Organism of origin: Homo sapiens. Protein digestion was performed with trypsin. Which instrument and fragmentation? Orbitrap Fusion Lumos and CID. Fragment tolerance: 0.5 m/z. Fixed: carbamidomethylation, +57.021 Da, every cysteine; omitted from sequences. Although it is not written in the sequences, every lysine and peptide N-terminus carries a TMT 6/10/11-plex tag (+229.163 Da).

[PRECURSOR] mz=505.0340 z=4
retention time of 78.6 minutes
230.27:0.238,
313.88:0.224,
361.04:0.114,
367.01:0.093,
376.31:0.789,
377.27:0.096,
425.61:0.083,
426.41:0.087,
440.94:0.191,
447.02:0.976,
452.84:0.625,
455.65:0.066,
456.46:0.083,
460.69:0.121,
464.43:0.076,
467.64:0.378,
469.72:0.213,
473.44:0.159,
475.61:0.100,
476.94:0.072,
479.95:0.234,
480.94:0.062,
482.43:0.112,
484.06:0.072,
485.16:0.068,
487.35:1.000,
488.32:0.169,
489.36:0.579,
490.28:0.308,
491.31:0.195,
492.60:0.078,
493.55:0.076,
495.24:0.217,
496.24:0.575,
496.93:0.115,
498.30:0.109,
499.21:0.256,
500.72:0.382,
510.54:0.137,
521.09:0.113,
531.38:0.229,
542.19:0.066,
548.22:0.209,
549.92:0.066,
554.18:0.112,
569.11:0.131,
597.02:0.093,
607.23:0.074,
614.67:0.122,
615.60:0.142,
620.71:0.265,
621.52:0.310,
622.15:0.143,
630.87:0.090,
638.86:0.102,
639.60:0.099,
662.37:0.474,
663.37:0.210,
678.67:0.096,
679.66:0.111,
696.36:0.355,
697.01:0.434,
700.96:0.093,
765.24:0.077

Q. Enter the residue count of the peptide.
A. Residues: 10.

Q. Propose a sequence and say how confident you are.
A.
1. MWDQEKDHLK	99%

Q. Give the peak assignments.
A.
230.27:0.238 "none",
313.88:0.224 "none",
361.04:0.114 "none",
367.01:0.093 "none",
376.31:0.789 "y1",
377.27:0.096 "y1 isotope",
425.61:0.083 "none",
426.41:0.087 "none",
440.94:0.191 "none",
447.02:0.976 "none",
452.84:0.625 "y7+++",
455.65:0.066 "none",
456.46:0.083 "none",
460.69:0.121 "none",
464.43:0.076 "none",
467.64:0.378 "none",
469.72:0.213 "none",
473.44:0.159 "none",
475.61:0.100 "none",
476.94:0.072 "none",
479.95:0.234 "none",
480.94:0.062 "none",
482.43:0.112 "none",
484.06:0.072 "none",
485.16:0.068 "none",
487.35:1.000 "none",
488.32:0.169 "none",
489.36:0.579 "y2",
490.28:0.308 "none",
491.31:0.195 "none",
492.60:0.078 "none",
493.55:0.076 "none",
495.24:0.217 "none",
496.24:0.575 "none",
496.93:0.115 "none",
498.30:0.109 "none",
499.21:0.256 "none",
500.72:0.382 "parent-H2O++++",
510.54:0.137 "none",
521.09:0.113 "none",
531.38:0.229 "none",
542.19:0.066 "none",
548.22:0.209 "none",
549.92:0.066 "y5++",
554.18:0.112 "none",
569.11:0.131 "none",
597.02:0.093 "none",
607.23:0.074 "none",
614.67:0.122 "y6++",
615.60:0.142 "none",
620.71:0.265 "none",
621.52:0.310 "none",
622.15:0.143 "none",
630.87:0.090 "none",
638.86:0.102 "b6++",
639.60:0.099 "none",
662.37:0.474 "b3",
663.37:0.210 "b3 isotope",
678.67:0.096 "y7++",
679.66:0.111 "none",
696.36:0.355 "b7++",
697.01:0.434 "none",
700.96:0.093 "none",
765.24:0.077 "b8++"

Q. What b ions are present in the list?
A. b3, b6, b7 and b8.

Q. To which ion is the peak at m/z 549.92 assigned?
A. mz=549.92; ion=y5++; description=the last 5 residues (KDHLK), charge 2+

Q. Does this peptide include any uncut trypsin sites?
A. It contains 1, located after K6.

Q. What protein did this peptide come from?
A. NADPH-dependent 3-demethoxyubiquinone 3-hydroxylase, mitochondrial (COQ7, Q99807), residues 86 to 95.